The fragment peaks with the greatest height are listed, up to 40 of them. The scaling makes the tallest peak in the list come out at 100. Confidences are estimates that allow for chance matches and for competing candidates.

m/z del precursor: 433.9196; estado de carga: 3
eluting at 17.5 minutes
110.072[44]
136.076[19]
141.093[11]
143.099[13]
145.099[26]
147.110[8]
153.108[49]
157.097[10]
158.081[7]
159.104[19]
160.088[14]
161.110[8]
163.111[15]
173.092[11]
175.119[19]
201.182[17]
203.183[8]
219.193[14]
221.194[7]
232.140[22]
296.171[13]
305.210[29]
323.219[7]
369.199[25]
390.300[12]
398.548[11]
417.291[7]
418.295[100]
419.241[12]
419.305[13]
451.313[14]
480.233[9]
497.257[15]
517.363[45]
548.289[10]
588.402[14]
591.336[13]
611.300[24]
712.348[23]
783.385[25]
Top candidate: [iTRAQ8plex]-IVATNQHGR
Posterior probability: 99%
Formula: C48[13C]7H94N19[15N]O16
Monoisotopic mass: 1298.7362 Da
Share of listed intensity explained: 55%
Cleavages seen: 8 of 8
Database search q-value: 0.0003
From protein: Projectin (C7M84_009914, A0A423T5F8)
Protein's organism: Penaeus vannamei
Observed mass: 1298.737 Da
Order taken from the database: none
Ions assigned:
* 110.072 = imm H
* 173.092 = int(AT)
* 175.119 = y1
* 232.140 = y2
* 305.210 = cleaved tag
* 369.199 = y3
* 390.300 = a1
* 418.295 = b1
* 480.233 = y4-NH3
* 497.257 = y4
* 517.363 = b2
* 588.402 = b3
* 611.300 = y5
* 712.348 = y6
* 783.385 = y7

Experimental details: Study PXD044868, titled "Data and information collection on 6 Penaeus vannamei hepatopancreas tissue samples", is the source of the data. The sample derives from Penaeus vannamei. Sample conditions: material: hepatopancreas; treatment: white spot syndrome virus infection; time: 12 h post infection. Cleaved with trypsin. Which instrument? Q Exactive HF.